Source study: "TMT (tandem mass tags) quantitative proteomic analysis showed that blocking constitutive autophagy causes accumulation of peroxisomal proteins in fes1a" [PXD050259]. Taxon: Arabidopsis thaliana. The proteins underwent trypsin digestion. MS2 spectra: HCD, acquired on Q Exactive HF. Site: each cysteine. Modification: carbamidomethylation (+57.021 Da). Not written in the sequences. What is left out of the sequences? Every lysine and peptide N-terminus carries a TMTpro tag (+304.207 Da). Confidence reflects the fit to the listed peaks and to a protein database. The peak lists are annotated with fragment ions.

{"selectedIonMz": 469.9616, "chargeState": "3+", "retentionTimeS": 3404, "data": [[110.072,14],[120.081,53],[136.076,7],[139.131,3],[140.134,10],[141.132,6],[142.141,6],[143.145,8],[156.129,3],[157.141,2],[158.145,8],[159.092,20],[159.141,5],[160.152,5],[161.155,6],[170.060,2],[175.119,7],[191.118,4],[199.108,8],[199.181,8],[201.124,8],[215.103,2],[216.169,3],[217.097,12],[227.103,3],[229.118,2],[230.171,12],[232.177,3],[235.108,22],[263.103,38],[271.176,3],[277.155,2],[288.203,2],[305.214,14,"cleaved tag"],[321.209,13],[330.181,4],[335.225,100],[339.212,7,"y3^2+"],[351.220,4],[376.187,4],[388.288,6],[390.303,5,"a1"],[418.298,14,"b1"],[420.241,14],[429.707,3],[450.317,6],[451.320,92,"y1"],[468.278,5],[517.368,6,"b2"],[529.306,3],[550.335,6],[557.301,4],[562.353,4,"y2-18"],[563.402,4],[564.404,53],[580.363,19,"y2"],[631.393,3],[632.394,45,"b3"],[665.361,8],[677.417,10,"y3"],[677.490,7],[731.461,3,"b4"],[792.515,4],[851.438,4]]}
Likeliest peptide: LVDVPEK - strong
Elemental formula: C52[13C]14H112N10[15N]4O18
Calculated mass: 1406.8630 Da
Precursor mass error: -0.0 ppm
Cleavages seen: 6 of 6
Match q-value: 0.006
Precursor neutral mass: 1406.863 Da
Stretches of unproven order: none